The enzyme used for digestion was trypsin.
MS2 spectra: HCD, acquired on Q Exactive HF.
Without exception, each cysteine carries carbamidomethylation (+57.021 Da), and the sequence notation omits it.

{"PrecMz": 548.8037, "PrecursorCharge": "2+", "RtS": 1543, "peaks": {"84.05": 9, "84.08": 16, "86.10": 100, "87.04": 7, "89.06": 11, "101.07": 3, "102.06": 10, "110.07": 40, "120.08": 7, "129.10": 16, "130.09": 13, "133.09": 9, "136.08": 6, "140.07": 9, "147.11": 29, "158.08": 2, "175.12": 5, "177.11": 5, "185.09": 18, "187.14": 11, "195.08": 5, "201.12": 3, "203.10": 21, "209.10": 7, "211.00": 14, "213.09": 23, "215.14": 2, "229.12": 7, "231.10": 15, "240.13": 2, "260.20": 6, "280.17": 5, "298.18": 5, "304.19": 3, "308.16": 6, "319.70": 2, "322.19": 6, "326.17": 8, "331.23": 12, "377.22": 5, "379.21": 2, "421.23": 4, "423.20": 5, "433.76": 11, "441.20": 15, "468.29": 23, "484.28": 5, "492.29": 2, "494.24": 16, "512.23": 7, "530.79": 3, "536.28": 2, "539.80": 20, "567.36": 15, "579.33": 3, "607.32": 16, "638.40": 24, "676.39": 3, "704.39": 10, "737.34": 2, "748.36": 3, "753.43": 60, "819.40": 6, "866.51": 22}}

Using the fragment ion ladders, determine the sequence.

Taking the precursor at m/z 548.8037 with its charge of 2+, we get a neutral mass of 1095.593 Da.

Beginning at water plus a proton (19.018), read the y ions from the C-terminus:
y1 147.11: +128.09 = K
y2 260.20: +113.09 = L/I
y3 331.23: +71.03 = A
y4 468.29: +137.06 = H
y5 567.36: +99.07 = V
y6 638.40: +71.04 = A
y7 753.43: +115.03 = D
y8 866.51: +113.08 = L/I
MH+ exceeds the last y ion by 230.09, corresponding to possibly E + T, or M + V

These steps get as far as [230.09 Da]LDAVHALK, leaving the gaps open. L = Leu or Ile.

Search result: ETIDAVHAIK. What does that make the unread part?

230.09 = ET (calculated 230.090)
Whole peptide: calculated 1095.592 Da, measured 1095.593.

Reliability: 0.99
Peak annotations:
84.05	imm. E-H2O
84.08	imm. K-NH3
86.10	imm. L/I
102.06	a1
110.07	imm. H
129.10	y1-H2O
130.09	y1-NH3
147.11	y1
187.14	int. TI-CO
201.12	int. ID-CO
203.10	a2
209.10	int. HA
213.09	b2-H2O
215.14	int. TI
229.12	int. ID
231.10	b2
260.20	y2
319.70	y6^2
322.19	int. HAI
326.17	b3-H2O
331.23	y3
377.22	y7^2
379.21	int. AVHA
423.20	int. DAVH
433.76	y8^2
441.20	b4-H2O
468.29	y4
484.28	y9^2
512.23	b5-H2O
539.80	precursor-H2O^2
567.36	y5
638.40	y6
748.36	b7-H2O
753.43	y7
819.40	b8-H2O
866.51	y8